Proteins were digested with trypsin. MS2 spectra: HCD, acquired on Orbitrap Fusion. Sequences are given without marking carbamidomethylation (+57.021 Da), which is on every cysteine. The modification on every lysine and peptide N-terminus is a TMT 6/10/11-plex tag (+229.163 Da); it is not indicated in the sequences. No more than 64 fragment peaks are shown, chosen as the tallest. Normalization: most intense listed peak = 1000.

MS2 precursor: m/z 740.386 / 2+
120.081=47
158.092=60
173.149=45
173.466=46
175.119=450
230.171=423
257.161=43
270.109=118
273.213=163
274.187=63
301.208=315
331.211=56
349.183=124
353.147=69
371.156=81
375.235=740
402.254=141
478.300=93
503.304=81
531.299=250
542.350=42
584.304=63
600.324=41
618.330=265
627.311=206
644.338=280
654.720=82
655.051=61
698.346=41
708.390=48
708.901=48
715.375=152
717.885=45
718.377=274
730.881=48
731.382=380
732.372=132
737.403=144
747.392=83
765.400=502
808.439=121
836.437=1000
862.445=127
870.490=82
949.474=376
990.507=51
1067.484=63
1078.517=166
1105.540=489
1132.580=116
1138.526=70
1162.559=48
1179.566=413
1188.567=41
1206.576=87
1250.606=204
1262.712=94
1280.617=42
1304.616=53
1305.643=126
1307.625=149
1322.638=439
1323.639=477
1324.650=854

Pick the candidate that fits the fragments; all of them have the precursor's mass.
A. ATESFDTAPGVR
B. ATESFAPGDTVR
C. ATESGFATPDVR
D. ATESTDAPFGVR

B

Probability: 99%
Identified fragments:
imm F	120.081
y1-NH3+	158.092
y1+	175.119
intact tag	230.171
y2-NH3+	257.161
internal PGD	270.109
a1+	273.213
y2+	274.187
b1+	301.208
y7-H2O++	349.183
internal PGDT	371.156
y3+	375.235
b2+	402.254
a3+	503.304
b3+	531.299
b4-H2O+	600.324
b4+	618.330
y6-NH3+	627.311
y6+	644.338
y7-NH3+	698.346
y7+	715.375
parent-H2O++	731.382
a5+	737.403
b5-H2O+	747.392
b5+	765.400
a6+	808.439
b6+	836.437
y8+	862.445
y9+	949.474
b8+	990.507
y10+	1078.517
b9+	1105.540
y11+	1179.566
b10-H2O+	1188.567
b10+	1206.576
b11+	1305.643